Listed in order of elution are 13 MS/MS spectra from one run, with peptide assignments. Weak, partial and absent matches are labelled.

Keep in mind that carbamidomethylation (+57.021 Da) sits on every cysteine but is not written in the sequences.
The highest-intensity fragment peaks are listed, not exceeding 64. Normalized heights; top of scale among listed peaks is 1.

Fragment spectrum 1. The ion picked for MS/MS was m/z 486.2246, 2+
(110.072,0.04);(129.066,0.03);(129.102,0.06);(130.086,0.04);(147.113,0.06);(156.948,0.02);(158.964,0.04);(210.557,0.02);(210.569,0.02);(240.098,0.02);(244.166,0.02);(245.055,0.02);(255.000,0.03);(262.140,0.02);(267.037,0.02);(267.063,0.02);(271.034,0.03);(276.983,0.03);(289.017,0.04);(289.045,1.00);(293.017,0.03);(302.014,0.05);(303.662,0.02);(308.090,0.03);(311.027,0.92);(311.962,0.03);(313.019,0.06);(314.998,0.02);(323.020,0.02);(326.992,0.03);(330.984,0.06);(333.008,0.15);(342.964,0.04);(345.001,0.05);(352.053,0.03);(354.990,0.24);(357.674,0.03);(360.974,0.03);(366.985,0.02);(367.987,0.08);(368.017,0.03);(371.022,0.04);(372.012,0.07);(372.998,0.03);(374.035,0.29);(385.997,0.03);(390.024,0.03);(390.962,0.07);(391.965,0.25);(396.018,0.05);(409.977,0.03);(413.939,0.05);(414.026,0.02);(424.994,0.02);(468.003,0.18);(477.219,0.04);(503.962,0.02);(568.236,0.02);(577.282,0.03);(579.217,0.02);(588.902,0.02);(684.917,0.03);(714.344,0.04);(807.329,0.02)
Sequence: EQHSDLDK
Est. probability: 90%
Close rivals: none close
PTMs: none; Error: -1.0 ppm; Matched intensity: 9%; Organism: Mus musculus
Annotated peaks: y1 147.113, y2 262.140, y5 577.282, y6 714.344, y6++ 357.674, y1-H2O 129.102, y1-NH3 130.086, b2-H2O 240.098, b5-H2O 579.217, b7-H2O 807.329, parent-H2O++ 477.219, imm. H 110.072

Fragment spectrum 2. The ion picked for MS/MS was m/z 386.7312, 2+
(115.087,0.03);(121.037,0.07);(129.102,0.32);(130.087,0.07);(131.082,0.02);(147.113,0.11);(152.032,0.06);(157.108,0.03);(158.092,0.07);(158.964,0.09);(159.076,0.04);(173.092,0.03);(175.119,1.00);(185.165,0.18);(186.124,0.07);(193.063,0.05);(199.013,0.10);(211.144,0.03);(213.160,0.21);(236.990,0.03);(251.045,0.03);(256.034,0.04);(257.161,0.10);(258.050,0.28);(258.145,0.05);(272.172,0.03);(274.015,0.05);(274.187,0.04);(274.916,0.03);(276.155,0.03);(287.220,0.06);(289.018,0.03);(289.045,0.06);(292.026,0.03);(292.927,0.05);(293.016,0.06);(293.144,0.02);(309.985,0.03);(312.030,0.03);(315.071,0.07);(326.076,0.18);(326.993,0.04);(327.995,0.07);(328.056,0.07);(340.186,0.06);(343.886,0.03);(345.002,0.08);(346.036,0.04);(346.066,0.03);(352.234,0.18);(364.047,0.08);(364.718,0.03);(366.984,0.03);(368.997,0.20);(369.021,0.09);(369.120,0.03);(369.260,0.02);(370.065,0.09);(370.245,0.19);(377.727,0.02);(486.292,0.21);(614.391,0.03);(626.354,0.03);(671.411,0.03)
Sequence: TGKPLEK
Est. probability: 90%
Close rivals: none close
PTMs: none; Error: -1.6 ppm; Matched intensity: 17%
Annotated peaks: y1 147.113, y2 276.155, y4 486.292, y5 614.391, y6 671.411, b2 159.076, b6 626.354, y1-H2O 129.102, y1-NH3 130.087, y2-H2O 258.145, a2 131.082, parent-H2O++ 377.727

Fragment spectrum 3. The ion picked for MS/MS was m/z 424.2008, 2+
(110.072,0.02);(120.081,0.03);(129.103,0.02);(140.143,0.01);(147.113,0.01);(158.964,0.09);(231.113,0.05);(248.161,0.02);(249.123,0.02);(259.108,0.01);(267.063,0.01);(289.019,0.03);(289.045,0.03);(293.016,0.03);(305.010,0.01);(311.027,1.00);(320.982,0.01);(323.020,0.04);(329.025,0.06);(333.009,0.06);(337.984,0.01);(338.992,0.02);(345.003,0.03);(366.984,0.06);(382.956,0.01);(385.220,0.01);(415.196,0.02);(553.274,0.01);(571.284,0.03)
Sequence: EFGEHTK
Est. probability: 90%
Close rivals: none close
PTMs: none; Error: -0.2 ppm; Matched intensity: 12%; Organism: Mus musculus
Annotated peaks: y1 147.113, y2 248.161, y3 385.220, y5 571.284, y1-H2O 129.103, y5-H2O 553.274, b2-H2O 259.108, a2 249.123, parent-H2O++ 415.196, imm. H 110.072, imm. F 120.081

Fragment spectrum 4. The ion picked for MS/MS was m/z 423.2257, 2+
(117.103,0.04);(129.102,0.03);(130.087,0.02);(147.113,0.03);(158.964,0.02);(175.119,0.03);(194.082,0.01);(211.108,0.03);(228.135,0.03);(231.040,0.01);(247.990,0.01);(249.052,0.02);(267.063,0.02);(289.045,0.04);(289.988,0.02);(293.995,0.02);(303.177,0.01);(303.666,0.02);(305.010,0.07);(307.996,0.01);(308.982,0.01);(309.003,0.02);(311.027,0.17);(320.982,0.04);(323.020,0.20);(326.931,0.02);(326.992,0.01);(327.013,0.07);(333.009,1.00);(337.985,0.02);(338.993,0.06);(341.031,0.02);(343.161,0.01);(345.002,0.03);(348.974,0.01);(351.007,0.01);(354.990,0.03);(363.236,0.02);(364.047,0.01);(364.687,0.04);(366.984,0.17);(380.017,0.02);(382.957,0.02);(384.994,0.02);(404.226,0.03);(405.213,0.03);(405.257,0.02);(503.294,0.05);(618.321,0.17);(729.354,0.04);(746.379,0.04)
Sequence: VQDVTQR
Est. probability: 99%
Close rivals: none close
PTMs: none; Error: -4.1 ppm; Matched intensity: 17%; Organism: Mus musculus
Annotated peaks: y1 175.119, y2 303.177, y3 404.226, y4 503.294, y5 618.321, y6 746.379, b2 228.135, b3 343.161, y6-NH3 729.354, y6-H2O++ 364.687, b2-NH3 211.108

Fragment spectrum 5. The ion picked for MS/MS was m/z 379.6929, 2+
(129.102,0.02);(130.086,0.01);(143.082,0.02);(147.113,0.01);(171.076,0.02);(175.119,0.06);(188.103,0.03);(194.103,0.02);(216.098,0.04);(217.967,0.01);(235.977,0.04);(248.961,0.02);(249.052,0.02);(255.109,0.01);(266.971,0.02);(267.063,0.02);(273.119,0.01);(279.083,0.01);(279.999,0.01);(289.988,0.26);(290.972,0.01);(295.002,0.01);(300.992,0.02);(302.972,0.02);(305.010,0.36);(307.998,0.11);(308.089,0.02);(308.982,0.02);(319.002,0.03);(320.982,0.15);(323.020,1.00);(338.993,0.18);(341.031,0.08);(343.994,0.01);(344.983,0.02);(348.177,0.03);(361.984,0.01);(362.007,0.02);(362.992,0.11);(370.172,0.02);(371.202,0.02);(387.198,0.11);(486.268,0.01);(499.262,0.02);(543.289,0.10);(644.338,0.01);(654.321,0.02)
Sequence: QSPAEAR
Est. probability: 65%
Close rivals: none close
Annotated peaks: y1 175.119, y5 543.289, b2 216.098, a2 188.103

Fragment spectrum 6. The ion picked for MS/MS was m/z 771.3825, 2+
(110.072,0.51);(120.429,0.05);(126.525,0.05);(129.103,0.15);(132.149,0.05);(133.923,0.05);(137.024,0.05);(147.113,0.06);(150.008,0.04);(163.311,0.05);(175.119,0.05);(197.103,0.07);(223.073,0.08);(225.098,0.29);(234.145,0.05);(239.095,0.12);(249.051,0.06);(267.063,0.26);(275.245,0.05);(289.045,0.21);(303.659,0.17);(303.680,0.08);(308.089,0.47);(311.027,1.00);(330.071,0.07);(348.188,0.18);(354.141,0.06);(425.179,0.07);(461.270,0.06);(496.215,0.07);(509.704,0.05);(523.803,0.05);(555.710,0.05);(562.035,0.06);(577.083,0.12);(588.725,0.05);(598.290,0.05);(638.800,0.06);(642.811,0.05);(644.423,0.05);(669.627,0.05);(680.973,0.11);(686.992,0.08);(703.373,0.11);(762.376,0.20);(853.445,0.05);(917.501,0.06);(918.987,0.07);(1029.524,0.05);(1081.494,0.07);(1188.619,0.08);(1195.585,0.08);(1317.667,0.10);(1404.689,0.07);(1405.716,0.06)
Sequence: HSEAAETLNQLNSK
Est. probability: 99%
Close rivals: none close
PTMs: none; Error: +1.5 ppm; Matched intensity: 36%; Organism: Mus musculus
Annotated peaks: y1 147.113, y2 234.145, y3 348.188, y4 461.270, y6 703.373, y8 917.501, y11 1188.619, y12 1317.667, y13 1404.689, b2 225.098, b3 354.141, b4 425.179, b5 496.215, b10 1081.494, y1-H2O 129.103, y9-NH3 1029.524, a2 197.103, parent-H2O++ 762.376, imm. H 110.072

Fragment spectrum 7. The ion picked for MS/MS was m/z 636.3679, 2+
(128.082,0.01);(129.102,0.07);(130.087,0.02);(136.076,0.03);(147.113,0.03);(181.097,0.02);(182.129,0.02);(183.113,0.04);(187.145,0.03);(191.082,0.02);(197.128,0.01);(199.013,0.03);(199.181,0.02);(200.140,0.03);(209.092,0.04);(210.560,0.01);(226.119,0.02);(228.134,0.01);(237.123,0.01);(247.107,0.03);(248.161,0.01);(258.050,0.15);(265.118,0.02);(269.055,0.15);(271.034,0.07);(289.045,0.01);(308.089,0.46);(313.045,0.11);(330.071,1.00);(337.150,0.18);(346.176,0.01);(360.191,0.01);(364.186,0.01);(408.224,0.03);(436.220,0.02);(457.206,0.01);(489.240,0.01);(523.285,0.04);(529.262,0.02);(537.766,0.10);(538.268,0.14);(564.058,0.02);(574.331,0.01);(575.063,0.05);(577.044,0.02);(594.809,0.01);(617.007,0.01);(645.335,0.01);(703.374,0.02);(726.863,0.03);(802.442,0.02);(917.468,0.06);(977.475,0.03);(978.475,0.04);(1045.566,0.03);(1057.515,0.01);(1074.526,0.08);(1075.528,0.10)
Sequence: LLKDVEALSQR
Est. probability: 90%
Close rivals: none close
PTMs: none; Error: -2.6 ppm; Matched intensity: 5%; Organism: Mus musculus
Annotated peaks: y5 574.331, y6 703.374, y7 802.442, y8 917.468, y9 1045.566, y9++ 523.285, a2 199.181

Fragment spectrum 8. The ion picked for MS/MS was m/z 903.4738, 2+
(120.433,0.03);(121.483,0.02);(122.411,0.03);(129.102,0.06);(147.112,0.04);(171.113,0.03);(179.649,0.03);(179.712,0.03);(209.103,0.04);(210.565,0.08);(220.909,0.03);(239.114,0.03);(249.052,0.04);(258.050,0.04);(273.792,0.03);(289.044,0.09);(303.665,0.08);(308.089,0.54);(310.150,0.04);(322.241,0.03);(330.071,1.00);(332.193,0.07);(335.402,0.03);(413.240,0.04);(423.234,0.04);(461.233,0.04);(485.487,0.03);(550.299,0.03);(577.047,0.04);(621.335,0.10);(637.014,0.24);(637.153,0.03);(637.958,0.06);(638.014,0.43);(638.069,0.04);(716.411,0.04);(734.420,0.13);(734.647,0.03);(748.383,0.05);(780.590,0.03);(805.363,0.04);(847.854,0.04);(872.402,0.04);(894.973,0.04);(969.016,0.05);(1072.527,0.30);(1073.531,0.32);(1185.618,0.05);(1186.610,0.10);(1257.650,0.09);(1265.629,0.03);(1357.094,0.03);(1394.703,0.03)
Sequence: TPLTHALPGLSEQEGQK
Est. probability: 99%
Close rivals: none close
PTMs: none; Error: +0.6 ppm; Matched intensity: 26%; Organism: Mus musculus
Annotated peaks: y1 147.112, y3 332.193, y4 461.233, y7 805.363, y10 1072.527, y11 1185.618, b4 413.240, b5 550.299, b6 621.335, b7 734.420, y1-H2O 129.102, b7-H2O 716.411, a2 171.113, y10 M+1 1073.531

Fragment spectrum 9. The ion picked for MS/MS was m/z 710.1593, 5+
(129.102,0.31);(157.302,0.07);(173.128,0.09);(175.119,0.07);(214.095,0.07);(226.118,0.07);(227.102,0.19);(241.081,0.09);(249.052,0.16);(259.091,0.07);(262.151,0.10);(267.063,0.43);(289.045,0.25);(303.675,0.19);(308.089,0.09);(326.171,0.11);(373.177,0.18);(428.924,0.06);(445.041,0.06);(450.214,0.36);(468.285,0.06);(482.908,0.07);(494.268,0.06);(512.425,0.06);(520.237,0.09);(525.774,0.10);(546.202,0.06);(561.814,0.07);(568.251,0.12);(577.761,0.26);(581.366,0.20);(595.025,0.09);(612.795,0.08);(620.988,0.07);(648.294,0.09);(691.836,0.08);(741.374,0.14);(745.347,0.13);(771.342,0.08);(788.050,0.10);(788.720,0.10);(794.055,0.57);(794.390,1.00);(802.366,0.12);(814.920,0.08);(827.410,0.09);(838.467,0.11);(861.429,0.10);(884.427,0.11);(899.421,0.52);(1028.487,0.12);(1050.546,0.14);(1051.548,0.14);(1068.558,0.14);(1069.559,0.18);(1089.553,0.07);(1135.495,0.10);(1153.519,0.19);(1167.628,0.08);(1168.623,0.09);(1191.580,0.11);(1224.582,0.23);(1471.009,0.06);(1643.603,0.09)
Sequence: KPELLQEETVPASHSSGFLGSKPEVPGPQEESR
Est. probability: 90%
Close rivals: none close
PTMs: none; Error: -1.0 ppm; Matched intensity: 52%; Organism: Mus musculus
Annotated peaks: y1 175.119, y2 262.151, y4 520.237, y5 648.294, y6 745.347, y6++ 373.177, y7 802.366, y8 899.421, y8++ 450.214, y11 1224.582, y11++ 612.795, y23+++ 794.055, b4 468.285, b5 581.366, b7 838.467, b9 1068.558, b10 1167.628, b9-H2O 1050.546, b9-H2O++ 525.774, b15-H2O++ 814.920, internal PEV 326.171, y23+++ M+1 794.390, b9-H2O M+1 1051.548, b9 M+1 1069.559, b10 M+1 1168.623

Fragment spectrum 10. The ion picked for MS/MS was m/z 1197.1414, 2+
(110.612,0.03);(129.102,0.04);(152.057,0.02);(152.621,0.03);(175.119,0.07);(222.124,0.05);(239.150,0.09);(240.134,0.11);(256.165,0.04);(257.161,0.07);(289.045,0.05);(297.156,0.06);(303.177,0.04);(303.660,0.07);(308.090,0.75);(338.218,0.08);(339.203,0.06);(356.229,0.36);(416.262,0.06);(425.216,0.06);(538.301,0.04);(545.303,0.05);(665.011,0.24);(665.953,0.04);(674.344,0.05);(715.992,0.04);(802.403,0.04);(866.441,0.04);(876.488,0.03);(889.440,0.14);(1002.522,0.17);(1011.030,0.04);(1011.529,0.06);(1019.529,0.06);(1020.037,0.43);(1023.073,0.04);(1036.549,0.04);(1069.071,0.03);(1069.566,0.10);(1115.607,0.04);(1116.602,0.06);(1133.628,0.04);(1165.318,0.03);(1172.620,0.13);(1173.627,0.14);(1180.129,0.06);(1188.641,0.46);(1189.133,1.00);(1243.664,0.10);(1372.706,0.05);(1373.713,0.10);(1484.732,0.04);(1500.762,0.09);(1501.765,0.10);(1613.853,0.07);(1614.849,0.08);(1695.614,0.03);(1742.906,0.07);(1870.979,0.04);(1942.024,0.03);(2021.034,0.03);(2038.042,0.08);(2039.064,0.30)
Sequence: QKVPAQQLQEAGILSQEELQR
Est. probability: 99%
Close rivals: none close
PTMs: none; Error: -1.2 ppm; Matched intensity: 59%; Organism: Mus musculus
Annotated peaks: y1 175.119, y2 303.177, y3 416.262, y4 545.303, y5 674.344, y6 802.403, y7 889.440, y8 1002.522, y9 1115.607, y10 1172.620, y11 1243.664, y12 1372.706, y13 1500.762, y14 1613.853, y18 2038.042, y18++ 1019.529, y19++ 1069.071, b2 257.161, b3 356.229, y18-NH3 2021.034, y18-NH3++ 1011.030, b2-H2O 239.150, b2-NH3 240.134, b3-H2O 338.218, b3-NH3 339.203, b8-NH3 876.488, parent-NH3++ 1188.641, internal PAQ 297.156, internal PAQQ 425.216, internal PAQQL 538.301, y18-NH3++ M+1 1011.529, y10 M+1 1173.627, parent-NH3++ M+1 1189.133, y13 M+1 1501.765, y14 M+1 1614.849

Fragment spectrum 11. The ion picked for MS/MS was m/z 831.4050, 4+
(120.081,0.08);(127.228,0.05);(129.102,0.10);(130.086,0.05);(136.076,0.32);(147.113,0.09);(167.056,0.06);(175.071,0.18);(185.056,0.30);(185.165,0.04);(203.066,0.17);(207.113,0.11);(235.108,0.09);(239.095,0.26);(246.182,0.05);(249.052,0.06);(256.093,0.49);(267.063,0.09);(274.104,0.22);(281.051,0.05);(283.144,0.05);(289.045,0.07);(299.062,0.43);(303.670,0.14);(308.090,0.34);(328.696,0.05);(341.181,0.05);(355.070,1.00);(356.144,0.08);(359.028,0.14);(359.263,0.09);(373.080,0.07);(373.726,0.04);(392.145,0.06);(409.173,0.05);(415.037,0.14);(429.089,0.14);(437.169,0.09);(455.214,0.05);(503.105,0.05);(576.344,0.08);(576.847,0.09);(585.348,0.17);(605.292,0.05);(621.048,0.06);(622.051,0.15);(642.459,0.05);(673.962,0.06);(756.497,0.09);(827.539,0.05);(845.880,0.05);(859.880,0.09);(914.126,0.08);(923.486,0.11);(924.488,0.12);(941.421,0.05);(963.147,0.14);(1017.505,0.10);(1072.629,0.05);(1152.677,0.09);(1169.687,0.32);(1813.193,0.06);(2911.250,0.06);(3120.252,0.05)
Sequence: DSAYFSDNDSEPDKKPEEVPGTSANALVLVK
Est. probability: 90%
Close rivals: none close
PTMs: none; Error: +0.6 ppm; Matched intensity: 41%; Organism: Mus musculus
Annotated peaks: y1 147.113, y2 246.182, y3 359.263, y6 642.459, y7 756.497, y8 827.539, y11 1072.629, y12 1169.687, y12++ 585.348, b2 203.066, b3 274.104, b4 437.169, y1-H2O 129.102, y1-NH3 130.086, y12-H2O++ 576.344, b2-H2O 185.056, b3-H2O 256.093, a2 175.071, a4 409.173, internal PDK 341.181, internal PEE 356.144, internal PEEV 455.214, imm. F 120.081, imm. Y 136.076, y12-H2O++ M+1 576.847

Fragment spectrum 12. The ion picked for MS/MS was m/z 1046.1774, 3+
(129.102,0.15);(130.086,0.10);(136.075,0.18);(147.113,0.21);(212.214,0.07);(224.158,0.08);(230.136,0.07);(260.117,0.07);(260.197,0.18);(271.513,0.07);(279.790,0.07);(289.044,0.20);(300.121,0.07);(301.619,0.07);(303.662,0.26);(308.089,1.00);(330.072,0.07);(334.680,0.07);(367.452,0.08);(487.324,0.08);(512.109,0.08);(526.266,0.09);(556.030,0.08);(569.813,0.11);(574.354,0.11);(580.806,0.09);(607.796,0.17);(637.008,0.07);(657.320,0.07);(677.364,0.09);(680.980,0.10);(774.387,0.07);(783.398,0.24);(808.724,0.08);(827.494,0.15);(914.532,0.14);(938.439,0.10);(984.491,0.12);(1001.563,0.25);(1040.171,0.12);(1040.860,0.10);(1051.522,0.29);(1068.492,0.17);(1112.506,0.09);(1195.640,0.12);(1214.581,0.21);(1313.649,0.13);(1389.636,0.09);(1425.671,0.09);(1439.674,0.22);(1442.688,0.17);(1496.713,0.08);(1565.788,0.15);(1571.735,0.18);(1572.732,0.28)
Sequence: ADRPSFYTIYVEEPDSAGHSSGPVSAGVIK
Est. probability: 99%
Close rivals: none close
PTMs: none; Error: -1.4 ppm; Matched intensity: 58%; Organism: Mus musculus
Annotated peaks: y1 147.113, y2 260.197, y5 487.324, y6 574.354, y9 827.494, y10 914.532, y11 1001.563, y12++ 569.813, y13 1195.640, y15++ 677.364, y17 1565.788, y17++ 783.398, b8 938.439, b9 1051.522, b9++ 526.266, b10 1214.581, b10++ 607.796, b11 1313.649, b11++ 657.320, b12 1442.688, b13 1571.735, b19++ 1068.492, b27++ 1389.636, y1-H2O 129.102, y1-NH3 130.086, y17-H2O++ 774.387, b12-NH3 1425.671, parent-H2O+++ 1040.171, internal PDS 300.121, imm. Y 136.075, b13 M+1 1572.732

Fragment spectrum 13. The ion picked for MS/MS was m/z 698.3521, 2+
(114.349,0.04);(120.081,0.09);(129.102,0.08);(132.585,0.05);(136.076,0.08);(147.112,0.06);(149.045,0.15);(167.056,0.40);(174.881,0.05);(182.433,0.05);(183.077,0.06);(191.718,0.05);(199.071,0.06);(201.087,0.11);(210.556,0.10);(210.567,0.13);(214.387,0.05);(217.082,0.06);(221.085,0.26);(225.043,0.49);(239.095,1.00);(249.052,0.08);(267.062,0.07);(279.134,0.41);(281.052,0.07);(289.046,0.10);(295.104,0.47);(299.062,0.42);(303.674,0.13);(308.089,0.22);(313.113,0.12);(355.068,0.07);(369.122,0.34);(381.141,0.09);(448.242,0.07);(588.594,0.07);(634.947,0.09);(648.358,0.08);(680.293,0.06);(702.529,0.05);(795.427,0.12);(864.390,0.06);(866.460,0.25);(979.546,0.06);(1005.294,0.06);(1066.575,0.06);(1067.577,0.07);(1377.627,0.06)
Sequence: EAESLAFSLDSVK
Est. probability: 90%
Close rivals: none close
PTMs: none; Error: -2.3 ppm; Matched intensity: 16%; Organism: Mus musculus
Annotated peaks: y1 147.112, y4 448.242, y6 648.358, y7 795.427, y8 866.460, y9 979.546, y10 1066.575, b2 201.087, y1-H2O 129.102, b2-H2O 183.077, imm. F 120.081, y10 M+1 1067.577

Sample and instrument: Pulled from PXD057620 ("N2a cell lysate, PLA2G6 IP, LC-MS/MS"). Sample organism: Mus musculus. Digestion was done with trypsin. The spectra come from Q Exactive, and fragmentation was by HCD.